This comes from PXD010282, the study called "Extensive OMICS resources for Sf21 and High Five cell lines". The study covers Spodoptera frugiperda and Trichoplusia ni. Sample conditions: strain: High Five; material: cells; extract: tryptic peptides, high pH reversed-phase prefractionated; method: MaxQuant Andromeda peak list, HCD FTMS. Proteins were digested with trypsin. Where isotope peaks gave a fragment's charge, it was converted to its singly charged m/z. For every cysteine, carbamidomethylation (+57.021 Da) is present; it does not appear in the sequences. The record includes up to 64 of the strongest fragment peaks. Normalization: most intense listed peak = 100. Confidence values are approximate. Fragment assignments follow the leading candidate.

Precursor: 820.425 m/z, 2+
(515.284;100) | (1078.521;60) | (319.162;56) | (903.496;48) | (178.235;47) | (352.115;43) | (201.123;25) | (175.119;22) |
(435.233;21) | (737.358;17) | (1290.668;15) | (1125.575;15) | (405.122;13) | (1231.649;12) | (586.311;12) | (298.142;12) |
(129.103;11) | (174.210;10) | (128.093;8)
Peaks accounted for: y3+ +GDK at 319.162, y5+ +PV at 515.284, y9+ at 903.496, b7+ at 737.358, b11+ at 1125.575, y1-H2O+ at 129.103, b3-H2O+ at 298.142, a2+ at 201.123
Putative peptide: DISVGHQGFLAPVGDK
Reliability: 90%
Modifications: none; Theoretical neutral mass: 1638.8366 Da; Explained intensity: 52%; Cleavages seen: 3 of 15; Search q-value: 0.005; Neutral mass: 1638.835 Da; Order not fixed by the main ion series: D1-Q7, G8-A11, P12-V13, G14-K16